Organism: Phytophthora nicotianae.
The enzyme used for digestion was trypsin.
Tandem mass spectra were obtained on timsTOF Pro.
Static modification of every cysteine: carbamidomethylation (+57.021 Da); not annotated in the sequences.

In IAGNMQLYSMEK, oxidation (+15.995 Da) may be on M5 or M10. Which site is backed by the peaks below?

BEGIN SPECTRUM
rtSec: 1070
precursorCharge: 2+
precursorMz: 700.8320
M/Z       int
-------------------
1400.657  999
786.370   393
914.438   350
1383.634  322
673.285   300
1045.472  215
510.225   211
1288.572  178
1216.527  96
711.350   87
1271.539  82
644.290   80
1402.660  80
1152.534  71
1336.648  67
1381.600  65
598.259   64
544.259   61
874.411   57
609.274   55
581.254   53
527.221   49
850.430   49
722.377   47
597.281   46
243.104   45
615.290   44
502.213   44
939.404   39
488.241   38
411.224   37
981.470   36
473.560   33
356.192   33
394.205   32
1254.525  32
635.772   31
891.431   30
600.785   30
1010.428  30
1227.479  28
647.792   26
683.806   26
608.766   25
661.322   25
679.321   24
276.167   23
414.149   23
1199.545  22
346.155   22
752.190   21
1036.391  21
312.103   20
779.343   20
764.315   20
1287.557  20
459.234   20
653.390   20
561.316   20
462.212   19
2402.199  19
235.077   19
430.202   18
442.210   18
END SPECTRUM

Localized to M10: IAGNMQLYSM(ox)EK. The signal assigned to y5 at 673.285, y6 at 786.370 and y7 at 914.438 is compatible with M10 and not with M5.

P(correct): 99%
Peak annotations: 1400.657: precursor, 786.370: y6, 914.438: y7, 673.285: y5, 1045.472: y8, 510.225: y4, 1216.527: y10, 711.350: b7-NH3, 644.290: y11++, 1152.534: y10-CH4SO, 598.259: b6-NH3, 874.411: b8-NH3, 850.430: y7-CH4SO, 597.281: b6-H2O, 615.290: b6, 981.470: y8-CH4SO, 356.192: b4, 1254.525: b11, 635.772: y11-NH3++, 891.431: b8, 608.766: y10++, 1287.557: y11